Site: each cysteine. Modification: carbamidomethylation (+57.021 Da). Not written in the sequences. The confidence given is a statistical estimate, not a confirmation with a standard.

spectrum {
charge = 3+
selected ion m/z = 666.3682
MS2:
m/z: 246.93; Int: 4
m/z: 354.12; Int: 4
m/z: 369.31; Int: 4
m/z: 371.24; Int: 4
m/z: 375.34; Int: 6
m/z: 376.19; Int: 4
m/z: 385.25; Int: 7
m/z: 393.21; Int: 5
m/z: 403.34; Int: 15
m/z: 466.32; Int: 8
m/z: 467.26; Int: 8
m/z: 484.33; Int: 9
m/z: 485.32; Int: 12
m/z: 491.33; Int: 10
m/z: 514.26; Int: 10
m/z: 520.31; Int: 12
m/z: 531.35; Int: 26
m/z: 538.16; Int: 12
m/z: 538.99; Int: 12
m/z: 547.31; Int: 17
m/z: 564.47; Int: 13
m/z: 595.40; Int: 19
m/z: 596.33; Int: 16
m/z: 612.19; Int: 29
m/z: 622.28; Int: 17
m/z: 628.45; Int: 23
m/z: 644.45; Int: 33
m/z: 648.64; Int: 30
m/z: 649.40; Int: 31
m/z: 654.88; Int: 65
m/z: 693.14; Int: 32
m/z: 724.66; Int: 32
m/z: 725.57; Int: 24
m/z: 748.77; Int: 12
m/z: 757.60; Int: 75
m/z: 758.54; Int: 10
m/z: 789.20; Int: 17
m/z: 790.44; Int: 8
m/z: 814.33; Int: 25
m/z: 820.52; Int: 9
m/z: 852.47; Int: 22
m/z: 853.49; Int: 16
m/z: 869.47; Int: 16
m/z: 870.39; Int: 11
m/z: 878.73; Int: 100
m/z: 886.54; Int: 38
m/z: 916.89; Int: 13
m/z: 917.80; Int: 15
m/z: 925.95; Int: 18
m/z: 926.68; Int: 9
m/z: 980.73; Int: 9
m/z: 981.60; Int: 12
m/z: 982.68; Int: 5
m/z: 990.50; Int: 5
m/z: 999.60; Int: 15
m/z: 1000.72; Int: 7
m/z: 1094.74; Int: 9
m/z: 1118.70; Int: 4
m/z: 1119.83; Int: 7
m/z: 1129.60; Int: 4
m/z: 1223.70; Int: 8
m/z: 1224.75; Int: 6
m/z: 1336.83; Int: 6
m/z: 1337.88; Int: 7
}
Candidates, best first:
1. QIELEEQKLELLQQQK - 50%
2. QIELEEQKIELLQQQK - 50%
Mass alone cannot separate the I and L versions.
Measured neutral mass: 1996.083 Da
Peak assignments (top candidate): 371.24 b3, 385.25 y3-H2O, 403.34 y3, 466.32 b4-H2O, 484.33 b4, 514.26 y4-NH3, 531.35 y4, 564.47 y9++, 595.40 b5-H2O, 628.45 y10++, 644.45 y5, 693.14 y11++, 757.60 y6 or y12++, 789.20 b13-H2O++, 814.33 y13++, 852.47 b7-H2O, 869.47 y7-NH3 or y14-H2O++, 878.73 y14++, 886.54 y7, 925.95 b15++ or y15-H2O++, 981.60 y8-H2O or b8-NH3, 999.60 y8, 1000.72 y8 M+1, 1223.70 b10-NH3, 1224.75 b10-NH3 M+1, 1336.83 b11-NH3

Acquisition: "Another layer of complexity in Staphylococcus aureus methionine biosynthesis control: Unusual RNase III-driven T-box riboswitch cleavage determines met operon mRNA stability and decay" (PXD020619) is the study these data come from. The sample analysed here came from Staphylococcus aureus subsp. aureus str. Newman. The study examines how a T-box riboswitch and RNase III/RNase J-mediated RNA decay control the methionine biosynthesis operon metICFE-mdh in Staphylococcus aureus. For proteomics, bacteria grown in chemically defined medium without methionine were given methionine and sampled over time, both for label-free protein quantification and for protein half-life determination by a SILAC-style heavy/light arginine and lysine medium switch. Enzymatic digestion was performed using trypsin. Fragments were measured at unit resolution, so match them within 0.5 m/z.